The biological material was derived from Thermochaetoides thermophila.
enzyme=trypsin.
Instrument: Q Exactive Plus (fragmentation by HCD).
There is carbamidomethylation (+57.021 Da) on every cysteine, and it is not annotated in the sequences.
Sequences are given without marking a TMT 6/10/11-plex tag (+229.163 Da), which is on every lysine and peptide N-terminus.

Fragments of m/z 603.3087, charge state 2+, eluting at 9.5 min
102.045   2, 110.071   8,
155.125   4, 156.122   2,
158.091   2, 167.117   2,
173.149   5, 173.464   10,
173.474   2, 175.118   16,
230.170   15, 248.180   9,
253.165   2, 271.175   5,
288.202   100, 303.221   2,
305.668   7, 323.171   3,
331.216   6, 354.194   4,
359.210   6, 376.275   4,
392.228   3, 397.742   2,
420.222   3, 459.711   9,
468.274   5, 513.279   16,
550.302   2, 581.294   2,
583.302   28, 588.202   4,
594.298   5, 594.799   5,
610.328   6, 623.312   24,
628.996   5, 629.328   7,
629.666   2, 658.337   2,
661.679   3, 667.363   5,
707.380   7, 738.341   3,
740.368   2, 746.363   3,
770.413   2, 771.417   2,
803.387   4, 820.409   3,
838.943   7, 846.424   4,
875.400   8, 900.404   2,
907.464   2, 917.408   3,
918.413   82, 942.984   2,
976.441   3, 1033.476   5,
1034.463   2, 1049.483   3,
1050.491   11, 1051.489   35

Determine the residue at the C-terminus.
Arginine [R].

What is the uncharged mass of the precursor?
Taking the proton mass 1.00728 off the m/z and then multiplying by 2 gives 1204.603 Da.

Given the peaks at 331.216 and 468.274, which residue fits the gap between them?
The step is 137.058; histidine (H) has residue mass 137.059 and matches it.

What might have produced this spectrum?
#1 THDYGDLR (near certain)

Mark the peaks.
288.202 = y2+, 918.413 = b6+, 583.302 = b3+, 623.312 = y5+, 175.118 = y1+, 230.170 = intact tag, 459.711 = b6++, 875.400 = y7+, 110.071 = imm(H), 331.216 = b1+, 594.799 = prec-NH3++, 271.175 = y2-NH3+, 468.274 = b2+, 594.298 = prec-H2O++, 803.387 = b5+, 738.341 = y6+, 746.363 = b4+, 900.404 = b6-H2O+, 158.091 = y1-NH3+, 303.221 = a1+

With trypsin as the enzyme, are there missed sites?
Missed cleavages: none.

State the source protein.
Insecticidal crystal toxin domain-containing protein (CTHT_0001460, G0RZ25, Chaetomium thermophilum), residues 5 to 12.

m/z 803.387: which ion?
That peak, m/z 803.387, is b5+: the first 5 residues (THDYG), charge 1+.

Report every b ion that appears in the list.
b1, b2, b3, b4, b5 and b6.